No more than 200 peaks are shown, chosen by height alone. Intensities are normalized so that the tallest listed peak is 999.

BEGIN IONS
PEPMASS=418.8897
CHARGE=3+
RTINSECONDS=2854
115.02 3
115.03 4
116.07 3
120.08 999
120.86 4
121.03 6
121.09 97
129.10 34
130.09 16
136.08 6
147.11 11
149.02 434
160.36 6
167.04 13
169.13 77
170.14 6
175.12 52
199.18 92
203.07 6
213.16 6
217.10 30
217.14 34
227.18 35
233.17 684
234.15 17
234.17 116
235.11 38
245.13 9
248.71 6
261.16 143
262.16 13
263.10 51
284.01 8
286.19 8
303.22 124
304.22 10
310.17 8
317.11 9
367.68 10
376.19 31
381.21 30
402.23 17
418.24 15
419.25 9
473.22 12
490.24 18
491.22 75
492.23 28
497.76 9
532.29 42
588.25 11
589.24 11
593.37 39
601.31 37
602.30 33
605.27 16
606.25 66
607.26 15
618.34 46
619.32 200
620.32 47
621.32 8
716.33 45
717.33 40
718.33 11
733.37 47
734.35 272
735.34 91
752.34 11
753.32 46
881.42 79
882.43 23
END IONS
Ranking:
1. FLLFDSNN[+0.9840]RK	very likely, 95%
Modified residues: deamidation on N8; Chemical formula: C57H87N15O17; Calculated monoisotopic mass: 1253.6404 Da; Precursor mass error: +5.4 ppm; Share of listed intensity explained: 72%; Measured neutral mass: 1253.647 Da
Assignments: imm F 120.08, imm F 13C 121.09, y1-H2O 129.10, y1-NH3 130.09, y1 147.11, internal-LL-CO 199.18, internal-DS 203.07, internal-LL 227.18, a2 233.17, a2 13C 234.17, internal-FD-CO 235.11, b2 261.16, b2 13C 262.16, internal-FD 263.10, y2-NH3 286.19, y2 303.22, y2 13C 304.22, y5++ 310.17, y6++ 367.68, internal-LFD 376.19, internal-SNN[+0.9840]R 473.22, y8++ 497.76, y4 532.29, y5-H2O 601.31, y5-NH3 602.30, b5-H2O 618.34, y5 619.32, y5 13C 620.32, y6-H2O 716.33, y6-NH3 717.33, y6-NH3 13C 718.33, y6 734.35, y7 881.42

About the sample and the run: Origin (species): Homo sapiens. Cleavage enzyme: trypsin. These are HCD spectra.